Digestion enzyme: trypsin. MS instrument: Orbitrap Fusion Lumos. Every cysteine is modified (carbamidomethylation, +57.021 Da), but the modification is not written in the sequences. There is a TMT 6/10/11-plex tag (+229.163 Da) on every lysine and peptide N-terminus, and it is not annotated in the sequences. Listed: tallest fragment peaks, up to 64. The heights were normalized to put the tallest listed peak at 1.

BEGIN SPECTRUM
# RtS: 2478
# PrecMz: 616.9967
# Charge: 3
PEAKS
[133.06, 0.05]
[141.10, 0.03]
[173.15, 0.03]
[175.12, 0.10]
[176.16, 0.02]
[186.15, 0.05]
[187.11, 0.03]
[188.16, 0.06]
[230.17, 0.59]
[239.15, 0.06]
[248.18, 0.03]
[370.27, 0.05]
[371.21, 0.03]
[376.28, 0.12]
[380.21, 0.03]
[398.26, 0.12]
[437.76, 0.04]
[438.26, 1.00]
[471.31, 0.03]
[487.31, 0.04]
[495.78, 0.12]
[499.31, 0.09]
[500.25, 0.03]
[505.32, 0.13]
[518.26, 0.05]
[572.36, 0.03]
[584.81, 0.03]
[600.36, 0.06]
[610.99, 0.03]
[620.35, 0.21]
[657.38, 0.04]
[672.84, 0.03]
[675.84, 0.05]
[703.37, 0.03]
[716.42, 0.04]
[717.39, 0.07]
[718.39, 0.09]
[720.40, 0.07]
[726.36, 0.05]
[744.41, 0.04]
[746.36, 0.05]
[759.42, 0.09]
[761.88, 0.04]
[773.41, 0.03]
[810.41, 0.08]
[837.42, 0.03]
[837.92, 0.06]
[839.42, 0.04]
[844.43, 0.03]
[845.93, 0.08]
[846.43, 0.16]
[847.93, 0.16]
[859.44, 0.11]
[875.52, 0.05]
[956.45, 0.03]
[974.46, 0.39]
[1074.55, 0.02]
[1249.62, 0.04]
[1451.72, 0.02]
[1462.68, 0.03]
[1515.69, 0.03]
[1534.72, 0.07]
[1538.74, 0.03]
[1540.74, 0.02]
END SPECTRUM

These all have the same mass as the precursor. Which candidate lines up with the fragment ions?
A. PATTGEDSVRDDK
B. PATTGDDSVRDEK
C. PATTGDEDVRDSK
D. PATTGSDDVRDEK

D. b and y ions matched to peaks: 10 for A, 16 for B, 10 for C and 19 for D.

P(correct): 0.99
Identified fragments: 230.17 whole tag, 370.27 a2, 371.21 int(DVR), 376.28 y1, 380.21 y4-NH3²⁺, 398.26 b2, 438.26 y5²⁺, 471.31 a3, 487.31 y2-H2O, 495.78 y6²⁺, 499.31 b3, 500.25 int(VRDE), 505.32 y2, 572.36 a4, 600.36 b4, 610.99 prec-H2O³⁺, 620.35 y3, 657.38 b5, 672.84 b11²⁺, 675.84 y10²⁺, 716.42 a6, 726.36 y11²⁺, 744.41 b6, 759.42 y4-NH3, 761.88 y12²⁺, 859.44 b7, 875.52 y5, 956.45 b8-H2O, 974.46 b8, 1249.62 y9, 1451.72 y11